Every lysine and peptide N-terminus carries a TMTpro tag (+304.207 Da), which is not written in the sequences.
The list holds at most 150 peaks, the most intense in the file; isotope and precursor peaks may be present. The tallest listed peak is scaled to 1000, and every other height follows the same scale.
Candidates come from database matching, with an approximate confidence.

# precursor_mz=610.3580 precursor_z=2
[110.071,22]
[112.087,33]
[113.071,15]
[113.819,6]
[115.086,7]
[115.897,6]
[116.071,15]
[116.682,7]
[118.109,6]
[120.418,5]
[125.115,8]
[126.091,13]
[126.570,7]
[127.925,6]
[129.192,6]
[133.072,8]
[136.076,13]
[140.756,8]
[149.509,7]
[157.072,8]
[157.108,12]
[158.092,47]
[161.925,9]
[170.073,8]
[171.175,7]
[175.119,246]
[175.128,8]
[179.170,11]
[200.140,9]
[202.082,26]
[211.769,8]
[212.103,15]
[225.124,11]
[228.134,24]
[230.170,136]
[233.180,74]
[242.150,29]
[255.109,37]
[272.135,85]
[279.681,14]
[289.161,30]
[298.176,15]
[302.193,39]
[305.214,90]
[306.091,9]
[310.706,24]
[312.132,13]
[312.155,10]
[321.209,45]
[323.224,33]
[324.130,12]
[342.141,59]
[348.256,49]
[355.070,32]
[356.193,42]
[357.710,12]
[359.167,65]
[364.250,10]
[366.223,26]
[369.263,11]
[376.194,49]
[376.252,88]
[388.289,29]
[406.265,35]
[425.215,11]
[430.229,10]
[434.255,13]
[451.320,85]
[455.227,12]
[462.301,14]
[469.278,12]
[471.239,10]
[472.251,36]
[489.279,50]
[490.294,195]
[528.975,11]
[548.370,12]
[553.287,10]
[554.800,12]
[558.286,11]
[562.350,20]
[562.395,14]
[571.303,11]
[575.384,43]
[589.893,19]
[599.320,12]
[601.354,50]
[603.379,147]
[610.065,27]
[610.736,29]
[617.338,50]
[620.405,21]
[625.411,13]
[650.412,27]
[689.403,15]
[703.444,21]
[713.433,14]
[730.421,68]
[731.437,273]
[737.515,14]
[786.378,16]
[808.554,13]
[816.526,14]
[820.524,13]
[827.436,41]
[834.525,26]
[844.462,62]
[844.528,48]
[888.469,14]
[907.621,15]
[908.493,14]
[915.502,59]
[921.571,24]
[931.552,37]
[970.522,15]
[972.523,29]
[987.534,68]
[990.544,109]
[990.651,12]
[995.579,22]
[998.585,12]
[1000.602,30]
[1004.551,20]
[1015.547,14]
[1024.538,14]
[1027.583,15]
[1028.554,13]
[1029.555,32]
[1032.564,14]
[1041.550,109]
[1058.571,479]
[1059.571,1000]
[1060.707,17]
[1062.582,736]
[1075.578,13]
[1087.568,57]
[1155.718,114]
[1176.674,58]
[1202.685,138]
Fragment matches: 731.437 = b4; 175.119 = y1; 490.294 = b2; 603.379 = b3; 305.214 = cleaved tag; 376.252 = b1; 272.135 = y2-NH3; 730.421 = y6; 359.167 = y3-NH3; 844.462 = y7; 617.338 = y5; 601.354 = prec-H2O²⁺; 489.279 = y4; 376.194 = y3; 348.256 = a1; 844.528 = b5; 158.092 = y1-NH3; 575.384 = a3; 356.193 = internal NLQ; 827.436 = y7-NH3; 931.552 = b6; 472.251 = y4-NH3; 112.087 = immonium R-NH3; 289.161 = y2; 703.444 = a4; 1027.583 = b7-H2O; 462.301 = a2; 816.526 = a5; 713.433 = b4-H2O; 469.278 = internal NLQL; 599.320 = y5-H2O; 157.108 = y1-H2O
Shortlist:
1. ANLQLSNR, probability 0.99
Precursor mass error: +0.8 ppm
Intensity explained: 30%
Backbone bonds with an ion: 7 of 7
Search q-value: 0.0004
From protein: Cingulin-like protein 1 (Cgnl1, Q6AW69)
Organism: Mus musculus

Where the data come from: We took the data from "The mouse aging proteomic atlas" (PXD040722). The biological source of the sample is Mus musculus. The sample: strain: C57BL/6J; genotype: wild type; mixed in run: ages 6, 15, 24 and 30 months. The protein sample was treated with trypsin for digestion. Data were collected on Orbitrap Fusion Lumos.